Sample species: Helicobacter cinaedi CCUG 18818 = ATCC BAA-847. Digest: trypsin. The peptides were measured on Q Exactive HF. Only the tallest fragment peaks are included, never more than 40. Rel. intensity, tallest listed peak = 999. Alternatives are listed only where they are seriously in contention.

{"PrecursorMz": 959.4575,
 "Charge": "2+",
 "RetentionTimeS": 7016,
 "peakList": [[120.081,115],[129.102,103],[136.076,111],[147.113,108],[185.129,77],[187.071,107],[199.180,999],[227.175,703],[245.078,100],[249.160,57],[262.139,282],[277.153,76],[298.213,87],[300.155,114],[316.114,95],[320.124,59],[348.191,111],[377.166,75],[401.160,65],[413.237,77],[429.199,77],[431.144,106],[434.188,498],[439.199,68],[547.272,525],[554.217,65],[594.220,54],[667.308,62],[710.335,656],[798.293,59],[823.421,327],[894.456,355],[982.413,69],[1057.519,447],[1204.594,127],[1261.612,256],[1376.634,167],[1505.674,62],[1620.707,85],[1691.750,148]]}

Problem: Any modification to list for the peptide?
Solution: No modifications to list.

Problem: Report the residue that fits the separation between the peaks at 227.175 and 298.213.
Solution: The interval measures 71.038 and matches alanine (A), residue mass 71.037.

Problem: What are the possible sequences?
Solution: ILADEDGFYALYLGDDK - 0.99

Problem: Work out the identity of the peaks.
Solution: imm(F) = 120.081 | y1-H2O = 129.102 | imm(Y) = 136.076 | y1 = 147.113 | int LA = 185.129 | int AD = 187.071 | a2 = 199.180 | b2 = 227.175 | int DE = 245.078 | int LY-CO = 249.160 | y2 = 262.139 | int LY = 277.153 | b3 = 298.213 | int LAD = 300.155 | int ADE = 316.114 | int DGF = 320.124 | int YAL = 348.191 | y3 = 377.166 | b4 = 413.237 | int LADE = 429.199 | int ADED = 431.144 | y4 = 434.188 | int GFYA = 439.199 | y5 = 547.272 | y6 = 710.335 | y7 = 823.421 | y8 = 894.456 | y9 = 1057.519 | y10 = 1204.594 | y11 = 1261.612 | y12 = 1376.634 | y13 = 1505.674 | y14 = 1620.707 | y15 = 1691.750

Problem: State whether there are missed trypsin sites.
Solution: No, none.

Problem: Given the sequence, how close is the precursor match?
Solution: Against the calculated m/z of 959.4595, the error is -2.0 ppm.

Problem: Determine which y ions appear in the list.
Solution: y1, y2, y3, y4, y5, y6, y7, y8, y9, y10, y11, y12, y13, y14 and y15.